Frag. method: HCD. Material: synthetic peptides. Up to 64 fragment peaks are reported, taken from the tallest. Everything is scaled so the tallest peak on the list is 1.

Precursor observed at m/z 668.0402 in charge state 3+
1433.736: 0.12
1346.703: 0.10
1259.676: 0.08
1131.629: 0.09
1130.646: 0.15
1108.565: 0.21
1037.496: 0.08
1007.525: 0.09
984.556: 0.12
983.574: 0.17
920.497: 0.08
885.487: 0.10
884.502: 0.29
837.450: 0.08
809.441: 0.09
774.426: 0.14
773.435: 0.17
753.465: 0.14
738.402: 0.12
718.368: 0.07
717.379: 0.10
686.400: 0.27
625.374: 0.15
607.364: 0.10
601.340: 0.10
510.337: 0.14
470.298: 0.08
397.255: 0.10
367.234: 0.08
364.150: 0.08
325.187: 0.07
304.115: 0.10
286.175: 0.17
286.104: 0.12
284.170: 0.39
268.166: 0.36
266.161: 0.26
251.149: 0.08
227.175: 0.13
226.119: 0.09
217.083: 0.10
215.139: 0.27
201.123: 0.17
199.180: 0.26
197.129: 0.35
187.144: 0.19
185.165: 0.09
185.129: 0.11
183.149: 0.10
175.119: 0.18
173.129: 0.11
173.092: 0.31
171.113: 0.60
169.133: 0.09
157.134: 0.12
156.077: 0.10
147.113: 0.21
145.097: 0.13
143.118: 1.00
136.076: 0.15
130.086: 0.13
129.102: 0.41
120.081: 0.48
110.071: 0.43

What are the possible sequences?
AVITALSSEFVMKDLLHK (almost certain)

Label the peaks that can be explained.
110.071 -> immonium H, 120.081 -> immonium F, 129.102 -> y1-H2O, 130.086 -> y1-NH3, 143.118 -> a2, 145.097 -> internal-TA-CO, 147.113 -> y1, 157.134 -> internal-AL-CO, 171.113 -> b2, 173.092 -> internal-TA, 173.129 -> internal-LS-CO, 185.129 -> internal-AL, 187.144 -> internal-IT-CO, 197.129 -> internal-IT-H2O, 199.180 -> internal-LL-CO, 201.123 -> internal-LS, 215.139 -> internal-IT, 217.083 -> internal-SE, 227.175 -> internal-LL, 251.149 -> internal-LH, 266.161 -> y2-H2O, 268.166 -> internal-ITA-H2O, 284.170 -> y2, 286.104 -> internal-SSE-H2O, 286.175 -> internal-ITA, 304.115 -> internal-SSE, 364.150 -> internal-SEF, 367.234 -> b4-H2O, 397.255 -> y3, 470.298 -> internal-KDLL, 510.337 -> y4, 607.364 -> y5-H2O, 625.374 -> y5, 717.379 -> y12^2, 753.465 -> y6, 809.441 -> y14^2, 884.502 -> y7, 983.574 -> y8, 1130.646 -> y9, 1259.676 -> y10, 1346.703 -> y11, 1433.736 -> y12